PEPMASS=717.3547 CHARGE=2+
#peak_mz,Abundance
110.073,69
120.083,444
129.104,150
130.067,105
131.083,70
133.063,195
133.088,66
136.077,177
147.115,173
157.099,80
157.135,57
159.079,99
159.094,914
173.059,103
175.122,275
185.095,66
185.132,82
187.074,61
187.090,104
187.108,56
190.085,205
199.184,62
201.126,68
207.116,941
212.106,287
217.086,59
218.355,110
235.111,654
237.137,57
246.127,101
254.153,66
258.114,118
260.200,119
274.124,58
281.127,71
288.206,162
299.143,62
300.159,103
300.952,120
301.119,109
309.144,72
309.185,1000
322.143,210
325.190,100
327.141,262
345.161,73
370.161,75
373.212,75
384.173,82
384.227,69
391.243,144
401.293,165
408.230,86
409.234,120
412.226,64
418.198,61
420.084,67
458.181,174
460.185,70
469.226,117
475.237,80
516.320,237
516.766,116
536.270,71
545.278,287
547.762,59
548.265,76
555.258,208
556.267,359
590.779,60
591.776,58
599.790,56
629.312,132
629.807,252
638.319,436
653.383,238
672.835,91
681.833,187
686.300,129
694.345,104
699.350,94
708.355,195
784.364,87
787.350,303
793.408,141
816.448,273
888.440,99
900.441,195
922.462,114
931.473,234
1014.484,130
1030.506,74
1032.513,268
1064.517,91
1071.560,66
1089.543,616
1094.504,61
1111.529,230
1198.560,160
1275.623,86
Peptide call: ASWGTDYHDILR (99%)
Chemical formula: C64H92N18O20
Theoretical neutral mass: 1432.6735 Da
Precursor mass error: +14.9 ppm
Backbone bonds with an ion: 11 of 11
Measured neutral mass: 1432.695 Da
Stretches of unproven order: none
Ion assignments:
mz,ion
110.073,imm(H)
131.083,a2
136.077,imm(Y)
159.079,b2
159.094,imm(W)
175.122,y1
288.206,y2
345.161,b3
384.173,b4-H2O
401.293,y3
516.320,y4
516.766,y8²⁺
536.270,y9-H2O²⁺
545.278,y9²⁺
629.312,y10-H2O²⁺
629.807,y10-NH3²⁺
638.319,y10²⁺
653.383,y5
672.835,y11-H2O²⁺
681.833,y11²⁺
708.355,parent-H2O²⁺
816.448,y6
931.473,y7
1032.513,y8
1089.543,y9
1275.623,y10

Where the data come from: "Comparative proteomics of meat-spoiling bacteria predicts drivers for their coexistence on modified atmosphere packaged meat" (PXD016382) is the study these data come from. Conditions of this sample: material: bacterial cells; medium: meat simulation medium; time: exponential growth phase. Protein cleavage by trypsin. Mass spectrometer Q Exactive HF-X, fragmentation HCD.